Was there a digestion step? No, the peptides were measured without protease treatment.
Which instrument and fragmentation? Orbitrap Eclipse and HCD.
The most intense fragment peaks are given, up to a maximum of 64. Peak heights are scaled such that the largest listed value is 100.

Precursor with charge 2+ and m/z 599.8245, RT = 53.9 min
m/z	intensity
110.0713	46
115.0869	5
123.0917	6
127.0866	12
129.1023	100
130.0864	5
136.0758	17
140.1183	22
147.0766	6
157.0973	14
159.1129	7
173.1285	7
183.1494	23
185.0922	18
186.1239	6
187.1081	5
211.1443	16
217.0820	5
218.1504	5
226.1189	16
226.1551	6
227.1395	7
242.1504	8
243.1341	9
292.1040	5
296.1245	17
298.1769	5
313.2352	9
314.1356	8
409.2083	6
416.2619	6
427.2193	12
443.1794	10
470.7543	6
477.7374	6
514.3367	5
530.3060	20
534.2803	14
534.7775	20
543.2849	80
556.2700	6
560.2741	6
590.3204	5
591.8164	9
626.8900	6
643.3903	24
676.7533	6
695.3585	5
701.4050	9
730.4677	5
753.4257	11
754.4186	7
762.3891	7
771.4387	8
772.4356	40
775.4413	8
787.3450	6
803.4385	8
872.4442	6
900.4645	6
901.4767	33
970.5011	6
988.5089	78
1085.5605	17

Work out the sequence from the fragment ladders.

The precursor is at m/z 599.8245, its charge is 2+, and its neutral mass is 1197.634 Da.

y ladder, read from the C-terminal end, beginning with water plus a proton (19.018):
y? 416.2619: +397.2441 = a stretch of undetermined residues
y? 530.3060: +114.0441 = N
y? 643.3903: +113.0843 = L/I
y? 772.4356: +129.0453 = E
y? 901.4767: +129.0411 = E
y? 988.5089: +87.0322 = S
y? 1085.5605: +97.0516 = P
Going from the last y ion to the whole peptide (MH+): 113.08 = L/I

The b series goes from the N-terminus, and its starting value is a proton (1.007):
b2 211.1443: +210.1370 = a gap that fits L/I + P (order open)
b3 298.1769: +87.0326 = S
b4 427.2193: +129.0424 = E

These singly charged ions give only part of the sequence: LPSEELN[397.2441]. L is written for L/I.

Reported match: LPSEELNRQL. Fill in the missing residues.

RQL accounts for the 397.2441 gap (calc. 397.244).
The peptide's calculated mass is 1197.635 Da.

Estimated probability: 0.99
Interpreted peaks:
y3	416.2619
y4	530.3060
y5	643.3903
y6	772.4356
y7	901.4767
y8	988.5089
y9	1085.5605
y9++	543.2849
b2	211.1443
b3	298.1769
b4	427.2193
b9++	534.2803
y2-H2O	242.1504
y2-NH3	243.1341
y6-H2O	754.4186
y8-H2O	970.5011
b4-H2O	409.2083
a2	183.1494
internal PS-CO	157.0973
internal PS	185.0922
internal SE	217.0820
internal PSE-H2O	296.1245
internal PSE	314.1356
internal PSEE	443.1794